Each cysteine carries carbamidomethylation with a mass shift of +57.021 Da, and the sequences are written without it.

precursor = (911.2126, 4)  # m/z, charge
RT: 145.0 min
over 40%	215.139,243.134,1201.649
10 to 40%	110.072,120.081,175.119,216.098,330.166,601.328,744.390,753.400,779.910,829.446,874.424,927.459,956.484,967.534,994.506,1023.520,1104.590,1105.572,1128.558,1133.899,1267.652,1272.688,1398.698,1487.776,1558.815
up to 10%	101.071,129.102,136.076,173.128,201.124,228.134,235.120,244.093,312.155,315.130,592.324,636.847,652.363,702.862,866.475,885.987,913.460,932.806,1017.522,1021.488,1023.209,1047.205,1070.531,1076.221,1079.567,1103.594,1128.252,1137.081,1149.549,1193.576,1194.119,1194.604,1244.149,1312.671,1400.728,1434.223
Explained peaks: 175.119 y1 +R, 652.363 y4 +WYK, 753.400 y5 +T, 967.534 y7 +TI, 1104.590 y8 +H, 1201.649 y9 +P, 601.328 y9^2, 1272.688 y10 +A, 636.847 y10^2, 1487.776 y12 +SQ, 744.390 y12^2, 1558.815 y13 +A, 779.910 y13^2, 829.446 y14^2 +V, 885.987 y15^2 +L, 1079.567 y18^2 +LNC, 1137.081 y19^2 +D, 1244.149 y21^2 +TL, 1312.671 y22^2 +H, 1398.698 y24^2 +N(deam)G, 932.806 y24^3, 1434.223 y25^2 +A, 956.484 y25^3, 1133.899 y31^3, 243.134 b2 +IE, 330.166 b3 +S, 592.324 y9-H2O^2, 1128.558 y19-NH3^2, 312.155 b3-H2O, 215.139 a2, 173.128 internal-SL-CO, 201.124 internal-SL, 216.098 internal-SQ, 228.134 internal-LN, 235.120 internal-PH, 244.093 internal-AN(deam)G, 101.071 imm. Q, 110.072 imm. H, 136.076 imm. Y
What it could be:
* IESSSASLAN(deam)GHTLDLNCLVASQAPHTITWYKR (confidence 90%)
* IESSSASLANGHTLDLNCLVASQAPHTITWYKR picked at isotope +1 (confidence 5%)
PTMs: deamidation on N10
Calculated monoisotopic mass: 3640.7944 Da
Mass error: +7.4 ppm
Source protein: Basement membrane-specific heparan sulfate proteoglycan core protein (HSPG2, P98160)
Species: Homo sapiens
Order taken from the database: I1-E2, S4-L8, N10-G11, T13-L14, L16-C18, S22-Q23, T27-I28, W30-K32

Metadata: The biological source of the sample is Homo sapiens. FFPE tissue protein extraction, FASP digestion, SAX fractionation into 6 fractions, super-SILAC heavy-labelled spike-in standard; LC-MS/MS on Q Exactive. The sample: material: prostate tissue, FFPE radical prostatectomy; extract: whole cell protein extract, FASP digest; method: super-SILAC spike-in, SAX fractionation, Q Exactive. Peptides were produced with trypsin as the protease. Precursors were fragmented using HCD.